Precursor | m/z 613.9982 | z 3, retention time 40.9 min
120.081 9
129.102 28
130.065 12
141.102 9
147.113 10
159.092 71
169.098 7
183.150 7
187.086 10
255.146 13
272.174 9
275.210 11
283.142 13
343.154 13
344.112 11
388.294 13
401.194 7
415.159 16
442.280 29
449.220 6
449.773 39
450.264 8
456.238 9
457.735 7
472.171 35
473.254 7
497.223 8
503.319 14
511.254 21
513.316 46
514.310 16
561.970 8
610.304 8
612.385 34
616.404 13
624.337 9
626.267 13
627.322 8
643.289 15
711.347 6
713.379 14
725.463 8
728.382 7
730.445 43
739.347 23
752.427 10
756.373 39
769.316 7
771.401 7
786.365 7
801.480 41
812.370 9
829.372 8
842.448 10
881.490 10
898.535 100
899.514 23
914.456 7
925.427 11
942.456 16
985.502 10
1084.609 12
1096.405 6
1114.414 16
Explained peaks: y1 +K 147.113, y2 +K 275.210, y3 +L 388.294, y4 +D 503.319, y5 +L 616.404, y6 +N 730.445, y7 +A 801.480, y8 +P 898.535, y8++ 449.773, y9 +W 1084.609, y14++ 842.448, y14+++ 561.970, b5 627.322, b6 +E 756.373, b7 +W 942.456, b5-NH3 610.304, b6-NH3 739.347, b7-NH3 925.427, b8-H2O++ 511.254, a1 129.102, a7 914.456, int PA-CO 141.102, int PA 169.098, int PAN 283.142, int PANLDL 624.337, int PMNKEW 786.365, immonium W 159.092
Hits:
1) [Carbamyl]-LPMNKEWPANLDLKK 0.90
Mods: carbamylation on the N-terminus; Formula: C83H134N22O23S; Calculated mass: 1838.9713 Da; Cleavages seen: 11 of 14; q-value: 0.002; From protein: Carbamoyl-phosphate synthase [ammonia], mitochondrial (Cps1, Q8C196); Organism: Mus musculus

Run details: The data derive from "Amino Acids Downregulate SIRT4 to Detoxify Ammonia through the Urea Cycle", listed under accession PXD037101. Species sampled: Mus musculus. The study asks how amino acids regulate ammonia removal and shows that SIRT4 removes lysine carbamylation from ornithine transcarbamylase (OTC K307) to inactivate it. These two runs are carbamyl-lysine-enriched peptide analyses of mouse liver, used to screen for carbamylated proteins. Digestion protease: trypsin. The measurements used Orbitrap Fusion Lumos as the mass spectrometer and HCD for fragmentation.